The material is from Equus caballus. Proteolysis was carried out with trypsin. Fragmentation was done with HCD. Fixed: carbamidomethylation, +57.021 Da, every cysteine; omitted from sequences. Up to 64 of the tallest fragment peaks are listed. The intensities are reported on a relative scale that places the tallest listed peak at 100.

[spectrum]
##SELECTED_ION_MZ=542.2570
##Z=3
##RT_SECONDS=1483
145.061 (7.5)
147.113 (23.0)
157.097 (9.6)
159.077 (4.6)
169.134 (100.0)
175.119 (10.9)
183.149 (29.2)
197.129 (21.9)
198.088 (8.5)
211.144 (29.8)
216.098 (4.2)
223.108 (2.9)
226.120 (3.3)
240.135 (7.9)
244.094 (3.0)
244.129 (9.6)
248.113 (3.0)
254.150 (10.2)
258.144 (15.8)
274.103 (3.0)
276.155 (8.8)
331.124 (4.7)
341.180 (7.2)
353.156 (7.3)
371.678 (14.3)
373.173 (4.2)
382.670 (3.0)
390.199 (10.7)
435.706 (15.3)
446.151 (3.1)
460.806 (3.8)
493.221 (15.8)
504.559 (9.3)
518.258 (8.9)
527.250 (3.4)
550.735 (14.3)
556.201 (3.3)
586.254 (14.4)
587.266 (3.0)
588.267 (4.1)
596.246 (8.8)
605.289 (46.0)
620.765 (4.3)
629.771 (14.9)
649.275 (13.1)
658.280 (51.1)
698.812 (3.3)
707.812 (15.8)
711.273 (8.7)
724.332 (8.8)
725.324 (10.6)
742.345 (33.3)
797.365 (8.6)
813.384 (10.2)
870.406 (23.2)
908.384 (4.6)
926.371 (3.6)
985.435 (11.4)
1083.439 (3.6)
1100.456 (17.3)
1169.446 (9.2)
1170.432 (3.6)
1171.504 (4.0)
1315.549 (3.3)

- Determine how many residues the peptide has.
  A total of 16 residues.

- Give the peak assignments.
  PV-28 internal 169.134, y13(2+) 658.280, y5 605.289, y6 742.345, b2 211.144, a2 183.149, y8 870.406, y1 147.113, PV internal 197.129, y10 1100.456, y14(2+) 707.812, y9(2+) 493.221, y2-18 258.144, y8(2+) 435.706, y12(2+) 629.771, y11(2+) 586.254, y6(2+) 371.678, y10(2+) 550.735, y13-18(2+) 649.275, y9 985.435, y3 390.199, y6-17 725.324, y7 813.384, PVG internal 254.150, VG internal 157.097, VGS internal 244.129, y15(3+) 504.559, y4 518.258, y6-18 724.332, y2 276.155, SQ-18 internal 198.088, GS internal 145.061, HSQ internal 353.156, PVGS internal 341.180, GSAD internal 331.124, SA internal 159.077, y12-18(2+) 620.765, y3-17 373.173, SQ internal 216.098, y5-17 588.267, y11 1171.504, y10-17 1083.439, PVGSAD internal 527.250, y14-18(2+) 698.812, VGS-18 internal 226.120, y13 1315.549, NE internal 244.094, SAD internal 274.103

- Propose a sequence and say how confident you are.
  1. LPVGSADDGAHSQNEK | 99%